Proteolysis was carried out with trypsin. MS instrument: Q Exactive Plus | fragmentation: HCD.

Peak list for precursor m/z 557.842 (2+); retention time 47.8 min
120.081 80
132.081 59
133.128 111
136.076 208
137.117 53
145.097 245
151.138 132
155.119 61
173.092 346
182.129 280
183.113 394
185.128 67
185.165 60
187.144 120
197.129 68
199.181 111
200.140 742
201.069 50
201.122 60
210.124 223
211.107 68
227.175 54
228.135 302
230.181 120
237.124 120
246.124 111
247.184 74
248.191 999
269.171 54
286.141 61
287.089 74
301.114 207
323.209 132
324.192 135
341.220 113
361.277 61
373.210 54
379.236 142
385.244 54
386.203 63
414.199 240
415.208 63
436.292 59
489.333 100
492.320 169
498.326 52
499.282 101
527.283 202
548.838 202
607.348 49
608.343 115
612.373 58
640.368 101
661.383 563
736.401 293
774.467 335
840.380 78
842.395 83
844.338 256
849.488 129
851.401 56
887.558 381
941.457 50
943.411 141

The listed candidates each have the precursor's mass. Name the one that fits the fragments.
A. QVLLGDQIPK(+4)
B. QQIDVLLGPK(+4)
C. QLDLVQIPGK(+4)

Option A. Per candidate, the matched b and y ions number 9 for A, 2 for B and 2 for C.

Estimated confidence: 0.99
Assignments: 151.138 y_1+, 248.191 y_2+, 361.277 y_3+, 489.333 y_4+, 661.383 y_6+, 774.467 y_7+, 887.558 y_8+, 228.135 b_2+, 341.220 b_3+, 133.128 y_1-H2O+, 230.181 y_2-H2O+, 210.124 b_2-H2O+, 211.107 b_2-NH3+, 323.209 b_3-H2O+, 324.192 b_3-NH3+, 436.292 b_4-H2O+, 608.343 b_6-H2O+, 736.401 b_7-H2O+, 849.488 b_8-H2O+, 200.140 a_2+, 548.838 parent-H2O++, 199.181 internal-LL-CO, 227.175 internal-LL, 286.141 internal-LGD, 301.114 internal-GDQ, 414.199 internal-LGDQ